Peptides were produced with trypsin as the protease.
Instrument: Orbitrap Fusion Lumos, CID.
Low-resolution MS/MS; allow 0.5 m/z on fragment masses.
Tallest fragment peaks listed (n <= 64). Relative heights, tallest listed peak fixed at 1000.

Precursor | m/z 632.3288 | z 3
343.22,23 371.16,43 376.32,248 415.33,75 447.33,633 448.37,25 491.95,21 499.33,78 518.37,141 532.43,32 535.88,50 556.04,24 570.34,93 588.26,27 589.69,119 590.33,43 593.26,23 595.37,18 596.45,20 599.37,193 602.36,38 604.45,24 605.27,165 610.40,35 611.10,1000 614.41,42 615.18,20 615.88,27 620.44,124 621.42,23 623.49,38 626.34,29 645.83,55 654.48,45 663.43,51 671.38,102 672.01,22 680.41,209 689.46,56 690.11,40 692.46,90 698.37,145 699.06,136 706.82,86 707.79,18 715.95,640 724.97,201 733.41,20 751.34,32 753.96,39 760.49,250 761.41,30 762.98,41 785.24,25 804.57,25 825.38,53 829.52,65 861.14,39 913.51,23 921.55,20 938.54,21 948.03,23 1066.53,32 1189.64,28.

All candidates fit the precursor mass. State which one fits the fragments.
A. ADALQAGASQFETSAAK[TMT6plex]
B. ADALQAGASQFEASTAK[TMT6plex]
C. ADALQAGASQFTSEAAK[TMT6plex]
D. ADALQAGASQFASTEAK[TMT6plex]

Result: A, ADALQAGASQFETSAAK[TMT6plex]. b and y ions matched to peaks: 18 for A, 16 for B, 15 for C and 14 for D.

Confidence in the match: 99%
Explained peaks:
y(1) 376.32
y(2) 447.33
y(3) 518.37
y(4) 605.27
y(8)^2 556.04
y(11)^2 663.43
y(12)^2 699.06
y(13)^2 762.98
b(4) 371.16
b(5) 499.33
b(6) 570.34
b(8) 698.37
b(10) 913.51
b(12) 1189.64
b(13)^2 645.83
b(15)^2 724.97
b(16)^2 760.49
b(7)-NH3 610.40
b(15)-H2O^2 715.95
a(4) 343.22
y(9)^2 or a(7) 599.37
b(8)-H2O or b(14)-H2O^2 680.41